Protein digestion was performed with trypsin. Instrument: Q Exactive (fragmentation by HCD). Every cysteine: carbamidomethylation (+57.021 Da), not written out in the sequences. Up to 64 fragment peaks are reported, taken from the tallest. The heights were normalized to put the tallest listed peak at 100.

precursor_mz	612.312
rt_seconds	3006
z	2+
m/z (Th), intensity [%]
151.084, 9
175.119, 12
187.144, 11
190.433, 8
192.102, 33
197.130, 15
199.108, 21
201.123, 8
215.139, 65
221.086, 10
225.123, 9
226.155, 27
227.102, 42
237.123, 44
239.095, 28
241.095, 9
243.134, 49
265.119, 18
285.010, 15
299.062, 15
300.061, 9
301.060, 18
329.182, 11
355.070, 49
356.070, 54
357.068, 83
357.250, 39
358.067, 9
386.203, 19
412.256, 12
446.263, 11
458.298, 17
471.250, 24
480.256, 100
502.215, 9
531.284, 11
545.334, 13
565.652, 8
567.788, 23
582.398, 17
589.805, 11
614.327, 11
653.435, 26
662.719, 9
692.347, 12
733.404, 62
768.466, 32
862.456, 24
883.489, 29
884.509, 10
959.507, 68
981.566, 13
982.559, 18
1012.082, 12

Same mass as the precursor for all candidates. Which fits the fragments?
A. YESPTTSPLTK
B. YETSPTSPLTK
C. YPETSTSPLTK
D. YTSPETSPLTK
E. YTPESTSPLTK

E fits best.

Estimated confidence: confident, 99%
Peak annotations: 480.26 -> y9++, 959.51 -> y9, 733.40 -> y7, 237.12 -> a2, 862.46 -> y8, 471.25 -> y9-H2O++, 265.12 -> b2, 458.30 -> y4, 545.33 -> y5, 502.22 -> PESTS internal